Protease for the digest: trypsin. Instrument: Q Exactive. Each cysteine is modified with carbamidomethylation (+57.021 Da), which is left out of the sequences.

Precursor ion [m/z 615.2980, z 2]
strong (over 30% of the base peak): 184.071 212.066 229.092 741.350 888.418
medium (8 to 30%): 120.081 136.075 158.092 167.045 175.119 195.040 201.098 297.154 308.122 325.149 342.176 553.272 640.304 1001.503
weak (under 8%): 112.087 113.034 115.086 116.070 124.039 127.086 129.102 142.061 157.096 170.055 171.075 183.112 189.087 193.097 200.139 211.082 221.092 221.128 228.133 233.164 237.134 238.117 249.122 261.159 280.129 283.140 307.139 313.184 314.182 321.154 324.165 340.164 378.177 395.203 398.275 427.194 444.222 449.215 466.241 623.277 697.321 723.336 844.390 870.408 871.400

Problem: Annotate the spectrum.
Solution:
ion	m/z
y1	175.12
y3	395.20
y4	466.24
y5	553.27
y6	640.30
y7	741.35
y8	888.42
y9	1001.50
b2	229.09
b3	342.18
y1-NH3	158.09
y2-NH3	321.15
y3-NH3	378.18
y4-NH3	449.22
y6-NH3	623.28
y7-H2O	723.34
y8-H2O	870.41
y8-NH3	871.40
b2-H2O	211.08
b2-NH3	212.07
b3-H2O	324.17
b3-NH3	325.15
a2	201.10
a3	314.18
TS-H2O internal	171.08
TS internal	189.09
GY-CO internal	193.10
NL-CO internal	200.14
GY internal	221.09
FT-CO internal	221.13
NL internal	228.13
LF-CO internal	233.16
FT internal	249.12
LF internal	261.16
Imm-R-NH3	112.09
Imm-F	120.08
Imm-Y	136.08

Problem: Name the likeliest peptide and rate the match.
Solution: NNLFTSSAGYR
Reliability: almost certain, 99%
Could also be: none

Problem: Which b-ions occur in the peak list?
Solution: b2 and b3.